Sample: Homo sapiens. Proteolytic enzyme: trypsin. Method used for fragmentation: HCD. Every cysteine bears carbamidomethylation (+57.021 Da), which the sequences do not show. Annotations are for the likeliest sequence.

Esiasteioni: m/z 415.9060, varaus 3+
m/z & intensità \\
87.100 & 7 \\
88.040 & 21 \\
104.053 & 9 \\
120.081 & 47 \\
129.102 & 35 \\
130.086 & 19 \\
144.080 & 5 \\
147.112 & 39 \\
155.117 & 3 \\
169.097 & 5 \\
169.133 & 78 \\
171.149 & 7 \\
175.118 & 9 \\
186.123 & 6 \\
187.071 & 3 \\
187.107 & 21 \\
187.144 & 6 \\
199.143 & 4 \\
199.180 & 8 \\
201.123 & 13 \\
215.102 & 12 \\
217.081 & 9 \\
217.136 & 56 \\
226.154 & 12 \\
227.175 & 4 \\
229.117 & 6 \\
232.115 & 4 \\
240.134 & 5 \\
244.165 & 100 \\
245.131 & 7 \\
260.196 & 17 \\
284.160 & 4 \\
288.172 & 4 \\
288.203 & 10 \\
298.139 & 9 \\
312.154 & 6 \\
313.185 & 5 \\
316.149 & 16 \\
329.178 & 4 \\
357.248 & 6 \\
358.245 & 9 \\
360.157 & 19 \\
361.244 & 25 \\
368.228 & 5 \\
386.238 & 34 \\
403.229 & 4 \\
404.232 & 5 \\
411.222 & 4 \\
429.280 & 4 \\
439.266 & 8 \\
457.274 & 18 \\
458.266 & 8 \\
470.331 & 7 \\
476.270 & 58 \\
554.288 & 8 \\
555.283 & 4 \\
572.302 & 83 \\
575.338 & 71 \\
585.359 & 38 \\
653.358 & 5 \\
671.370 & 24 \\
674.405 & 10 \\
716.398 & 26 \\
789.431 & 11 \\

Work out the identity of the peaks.
88.04 (imm(D)); 129.10 (y(1)-H2O); 130.09 (y(1)-NH3); 147.11 (y(1)); 169.10 (b(2)-NH3); 171.15 (int VV-CO); 186.12 (b(2)); 187.07 (int AD); 187.11 (int DV-CO); 199.14 (int VV); 201.12 (int SL); 215.10 (int DV); 217.08 (int DT); 260.20 (y(2)); 288.17 (y(5)++); 298.14 (int VDT-H2O); 316.15 (int VDT); 358.25 (a(4)); 361.24 (y(3)); 368.23 (b(4)-H2O); 386.24 (b(4)); 429.28 (a(5)); 439.27 (b(5)-H2O); 457.27 (b(5)); 476.27 (y(4)); 554.29 (b(6)-H2O); 572.30 (b(6)); 575.34 (y(5)); 653.36 (b(7)-H2O); 671.37 (b(7)); 674.41 (y(6)); 789.43 (y(7))

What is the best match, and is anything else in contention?
* KGSLADVVDTLK 99%

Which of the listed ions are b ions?
b2, b4, b5, b6 and b7.

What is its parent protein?
Transcription factor SOX-5 (SOX5, P35711), residues 136 to 147; it is shared, with other genes numbering 1.